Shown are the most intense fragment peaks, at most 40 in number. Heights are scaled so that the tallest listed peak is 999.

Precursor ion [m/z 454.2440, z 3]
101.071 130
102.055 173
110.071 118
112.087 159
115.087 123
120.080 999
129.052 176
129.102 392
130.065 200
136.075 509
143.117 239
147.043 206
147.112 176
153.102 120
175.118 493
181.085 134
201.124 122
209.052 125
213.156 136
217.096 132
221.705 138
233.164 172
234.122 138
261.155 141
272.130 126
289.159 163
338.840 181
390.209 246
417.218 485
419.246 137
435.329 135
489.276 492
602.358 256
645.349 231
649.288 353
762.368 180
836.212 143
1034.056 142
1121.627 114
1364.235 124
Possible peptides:
1. NGPVDYIIVTNR - 90%
Elemental formula: C60H97N17O19 | Calculated mass: 1359.7147 Da | Precursor error: -3.3 ppm | Bonds covered: 5 of 11 | Protein's organism: Nitrospira moscoviensis | Neutral mass: 1359.710 Da | Order not shown by the fragments: N1-I7
Matched peaks:
101.071 130 ?
102.055 173 ?
110.071 118 ?
112.087 159 Imm-R-17
115.087 123 ?
120.080 999 ?
129.052 176 ?
129.102 392 ?
130.065 200 ?
136.075 509 Imm-Y
143.117 239 ?
147.043 206 ?
147.112 176 ?
153.102 120 ?
175.118 493 y1
181.085 134 ?
201.124 122 ?
209.052 125 ?
213.156 136 ?
217.096 132 ?
221.705 138 ?
233.164 172 ?
234.122 138 ?
261.155 141 ?
272.130 126 y2-17
289.159 163 y2
338.840 181 ?
390.209 246 y3
417.218 485 ?
419.246 137 ?
435.329 135 ?
489.276 492 y4
602.358 256 y5
645.349 231 ?
649.288 353 ?
762.368 180 ?
836.212 143 ?
1034.056 142 ?
1121.627 114 ?
1364.235 124 ?

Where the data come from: This one is from Nitrospira moscoviensis. The sample: run type: fraction series; strain: M-1; genome: NZ_CP011801.1; material: cells; medium: NOB mineral salts medium with nitrite; setting: membrane bioreactor, steady state; extract: soluble protein fraction, high pH reversed-phase fractionated; fraction: high pH fraction 4. Proteolysis: trypsin. MS/MS acquired on Q Exactive.